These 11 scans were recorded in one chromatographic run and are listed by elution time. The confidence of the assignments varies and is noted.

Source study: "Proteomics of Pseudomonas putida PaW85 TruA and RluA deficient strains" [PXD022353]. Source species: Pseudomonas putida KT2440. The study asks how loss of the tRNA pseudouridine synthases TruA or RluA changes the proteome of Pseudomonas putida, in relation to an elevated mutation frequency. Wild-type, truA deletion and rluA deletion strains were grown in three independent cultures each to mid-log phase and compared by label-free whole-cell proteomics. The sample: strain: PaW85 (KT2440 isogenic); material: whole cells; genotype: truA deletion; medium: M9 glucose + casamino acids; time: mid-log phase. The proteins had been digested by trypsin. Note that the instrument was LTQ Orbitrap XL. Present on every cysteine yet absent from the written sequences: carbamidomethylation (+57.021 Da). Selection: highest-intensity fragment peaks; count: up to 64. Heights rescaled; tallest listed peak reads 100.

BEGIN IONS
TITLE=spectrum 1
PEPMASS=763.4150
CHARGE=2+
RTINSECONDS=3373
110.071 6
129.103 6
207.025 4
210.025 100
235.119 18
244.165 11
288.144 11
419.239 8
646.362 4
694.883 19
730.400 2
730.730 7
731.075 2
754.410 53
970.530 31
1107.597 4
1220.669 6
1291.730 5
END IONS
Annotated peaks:
y9 970.530
y10 1107.597
y11 1220.669
y12 1291.730
y12²⁺ 646.362
y13²⁺ 694.883
b2 235.119
b4 419.239
b3-H2O 288.144
p-H2O²⁺ 754.410
Imm-H 110.071
Leading candidate: HPALHPGQTAVIER (confidence 90%)
Modifications: none; Elemental formula: C67H108N22O19; Share of listed intensity explained: 56%; Residues the ladder does not order: P6-R14

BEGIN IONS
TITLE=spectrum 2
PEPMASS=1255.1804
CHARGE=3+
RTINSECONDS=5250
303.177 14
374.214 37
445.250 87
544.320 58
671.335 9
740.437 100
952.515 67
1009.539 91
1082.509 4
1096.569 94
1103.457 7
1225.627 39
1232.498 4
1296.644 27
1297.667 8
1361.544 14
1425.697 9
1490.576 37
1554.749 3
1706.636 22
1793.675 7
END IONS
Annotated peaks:
y2 303.177
y3 374.214
y4 445.250
y5 544.320
y7 740.437
y9 952.515
y10 1009.539
y11 1096.569
y12 1225.627
y13 1296.644
y14 1425.697
y15 1554.749
b7 671.335
b11 1103.457
b12 1232.498
b13 1361.544
b14 1490.576
b16 1706.636
b17 1793.675
Leading candidate: AAAAKEESDDDEEESESGDDEEEAESGPDPVVAAQR (confidence 99%)
Modifications: none; Elemental formula: C148H227N41O74; Share of listed intensity explained: 98%; Residues the ladder does not order: A1-E7, S8-D11, S15-E16, G18-E21, P28-D29, P30-V31, Q35-R36

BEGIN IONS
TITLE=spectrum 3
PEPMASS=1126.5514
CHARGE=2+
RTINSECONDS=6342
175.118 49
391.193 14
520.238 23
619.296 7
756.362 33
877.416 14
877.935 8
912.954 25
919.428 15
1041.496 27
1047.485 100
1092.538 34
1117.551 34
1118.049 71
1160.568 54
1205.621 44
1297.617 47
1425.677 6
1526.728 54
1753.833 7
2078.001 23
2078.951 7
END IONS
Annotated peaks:
y1 175.118
y3 391.193
y4 520.238
y5 619.296
y6 756.362
y7 919.428
y9 1047.485
y10 1160.568
y11 1297.617
y12 1425.677
y13 1526.728
y16 1753.833
y17²⁺ 912.954
y20²⁺ 1041.496
b12 1092.538
b13 1205.621
b21 2078.001
p-H2O²⁺ 1117.551
p-NH3²⁺ 1118.049
Leading candidate: VAAGEAGGITQHIGAYHVETDR (confidence 99%)
Modifications: none; Elemental formula: C96H150N30O33; Share of listed intensity explained: 96%; Residues the ladder does not order: V1-A2, A3-E5, G7-I9, G14-A15, T20-D21

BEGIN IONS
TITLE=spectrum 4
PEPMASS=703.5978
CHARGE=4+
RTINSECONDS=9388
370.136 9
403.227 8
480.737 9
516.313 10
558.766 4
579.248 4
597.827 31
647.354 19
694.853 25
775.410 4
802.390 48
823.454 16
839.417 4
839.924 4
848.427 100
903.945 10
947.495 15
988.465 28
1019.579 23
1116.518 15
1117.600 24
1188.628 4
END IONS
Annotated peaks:
y3 403.227
y4 516.313
y5 647.354
y6 775.410
y8 947.495
y10 1117.600
y11 1188.628
y16²⁺ 848.427
b7 802.390
b8 988.465
b9 1116.518
b9²⁺ 558.766
y16-H2O²⁺ 839.417
y17-NH3²⁺ 903.945
PGTDHA internal 579.248
y16-H2O²⁺ M+1 839.924
Leading candidate: MQGRDTLWQPGTDHAGIATQMLVER (confidence 90%)
Modifications: none; Elemental formula: C119H191N37O38S2; Share of listed intensity explained: 73%; Residues the ladder does not order: M1-L7, P10-H14, G16-I17, A18-T19, V23-R25

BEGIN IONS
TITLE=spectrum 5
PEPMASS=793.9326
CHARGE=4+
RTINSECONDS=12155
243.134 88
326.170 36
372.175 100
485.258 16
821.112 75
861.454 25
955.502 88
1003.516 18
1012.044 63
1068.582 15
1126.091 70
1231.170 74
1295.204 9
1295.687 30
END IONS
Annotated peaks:
y15²⁺ 861.454
y17²⁺ 955.502
y18²⁺ 1012.044
y19²⁺ 1068.582
y20²⁺ 1126.091
y22²⁺ 1231.170
y22³⁺ 821.112
y24²⁺ 1295.204
b2 243.134
b3 372.175
b4 485.258
y18-NH3²⁺ 1003.516
PID internal 326.170
Leading candidate: IEELVGAPIDIISTGPDRNETIVLRHPFA (confidence 90%)
Modifications: none; Elemental formula: C142H230N38O44; Share of listed intensity explained: 96%; Residues the ladder does not order: I1-E2, G6-A7, P8-I9, S13-T14, G15-A29

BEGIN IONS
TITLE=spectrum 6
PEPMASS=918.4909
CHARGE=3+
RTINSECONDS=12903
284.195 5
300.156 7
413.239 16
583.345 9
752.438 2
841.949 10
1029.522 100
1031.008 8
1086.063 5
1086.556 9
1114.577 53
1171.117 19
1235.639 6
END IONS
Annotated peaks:
y8 752.438
y15²⁺ 841.949
y18²⁺ 1029.522
y19²⁺ 1086.063
y20²⁺ 1114.577
y21²⁺ 1171.117
y22²⁺ 1235.639
b3 284.195
b4 413.239
b6 583.345
GLE internal 300.156
y19²⁺ M+1 1086.556
Leading candidate: IGLELGLPYDMVYRHPFPGPGLGVR (confidence 45%) / LGLELGLPYDMVYRHPFPGPGLGVR (confidence 45%)
These differ only by I and L, which have the same mass.

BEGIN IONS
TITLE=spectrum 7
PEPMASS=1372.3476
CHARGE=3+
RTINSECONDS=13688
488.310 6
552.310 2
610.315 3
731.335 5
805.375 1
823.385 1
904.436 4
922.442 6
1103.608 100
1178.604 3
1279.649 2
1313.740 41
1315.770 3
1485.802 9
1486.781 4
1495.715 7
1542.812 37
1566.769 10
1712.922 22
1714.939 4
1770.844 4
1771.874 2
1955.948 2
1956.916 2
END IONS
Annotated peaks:
y4 488.310
y10 1103.608
y10²⁺ 552.310
y12 1313.740
y14 1485.802
y15 1542.812
y17 1712.922
b8 823.385
b9 922.442
b11 1178.604
b12 1279.649
b14 1495.715
b15 1566.769
b17 1770.844
b19 1955.948
b8-H2O 805.375
b9-H2O 904.436
Leading candidate: SGTLTYEAVKQTTDAGFGQSTCVGIGGDPIPGSNFIDILK (confidence 90%)
Modifications: only the fixed ones; Elemental formula: C180H284N46O62S; Share of listed intensity explained: 92%; Residues the ladder does not order: S1-A8, K10-Q11, T13-D14, G16-F17, G18-Q19, S20-V23, G24-I25, G27-D28, P29-I30, P31-I36, D37-K40

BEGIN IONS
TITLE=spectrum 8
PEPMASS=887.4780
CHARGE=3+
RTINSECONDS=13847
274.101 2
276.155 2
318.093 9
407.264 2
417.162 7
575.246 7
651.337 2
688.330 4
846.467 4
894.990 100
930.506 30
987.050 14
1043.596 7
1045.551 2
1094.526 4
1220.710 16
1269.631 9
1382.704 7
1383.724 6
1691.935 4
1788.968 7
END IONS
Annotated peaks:
y2 276.155
y9 1045.551
y11 1269.631
y12 1382.704
y15 1691.935
y15²⁺ 846.467
y16 1788.968
y16²⁺ 894.990
y17²⁺ 930.506
y18²⁺ 987.050
y19²⁺ 1043.596
b6 575.246
b7 688.330
GDT internal 274.101
PPLV internal 407.264
Leading candidate: AVGDTMIIAPPLVISHAEIDELVEK (confidence 85%)
Modifications: none; Elemental formula: C119H198N28O38S; Share of listed intensity explained: 82%; Residues the ladder does not order: A1-M6, P11-V13, S15-H16, A17-V23, E24-K25

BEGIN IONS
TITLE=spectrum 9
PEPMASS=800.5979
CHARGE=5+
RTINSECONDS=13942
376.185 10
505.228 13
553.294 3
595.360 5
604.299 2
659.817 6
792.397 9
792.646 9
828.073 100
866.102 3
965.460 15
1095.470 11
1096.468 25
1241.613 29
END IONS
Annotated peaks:
y11²⁺ 659.817
y16²⁺ 965.460
y23²⁺ 1241.613
y23³⁺ 828.073
b3 376.185
b4 505.228
b5 604.299
Leading candidate: DFLEVETPMLQTIPGGAAAKPFETHHNALDMAMFLR (confidence 60%)

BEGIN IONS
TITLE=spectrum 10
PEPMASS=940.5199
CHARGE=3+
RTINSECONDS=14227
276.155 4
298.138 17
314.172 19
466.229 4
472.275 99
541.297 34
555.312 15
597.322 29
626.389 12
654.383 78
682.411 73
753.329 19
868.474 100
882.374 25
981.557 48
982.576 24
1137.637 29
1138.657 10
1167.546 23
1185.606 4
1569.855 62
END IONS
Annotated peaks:
y2 276.155
y4 472.275
y6 682.411
y8 868.474
y9 981.557
y15 1569.855
b3 314.172
b6 555.312
b7 654.383
a7 626.389
PAE internal 298.138
PAESVL internal 597.322
Leading candidate: LAELAGVPAESVLPFSTGVIGEPLPVEK (confidence 90%)
Modifications: none; Elemental formula: C130H211N29O40; Share of listed intensity explained: 76%; Residues the ladder does not order: L1-E3, L4-G6, P8-L13, P14-V19, G21-E22, P23-L24, P25-V26, E27-K28

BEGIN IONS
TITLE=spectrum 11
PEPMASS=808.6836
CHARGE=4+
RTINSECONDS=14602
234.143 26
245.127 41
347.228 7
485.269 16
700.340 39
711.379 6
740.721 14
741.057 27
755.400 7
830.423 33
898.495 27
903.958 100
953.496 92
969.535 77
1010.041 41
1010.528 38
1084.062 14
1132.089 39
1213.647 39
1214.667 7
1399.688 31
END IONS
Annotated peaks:
y2 234.143
y3 347.228
y16²⁺ 830.423
y17²⁺ 903.958
y18²⁺ 953.496
y19²⁺ 1010.041
y21²⁺ 1132.089
b9 898.495
b10 969.535
b10²⁺ 485.269
b12 1213.647
PF internal 245.127
Leading candidate: KVSLELGGNAPFIVFDDADLDKAVEGAIISK (confidence 45%) / KVSLELGGNAPFIVFDDADLDKAVEGALISK (confidence 45%)
These differ only by I and L, which have the same mass.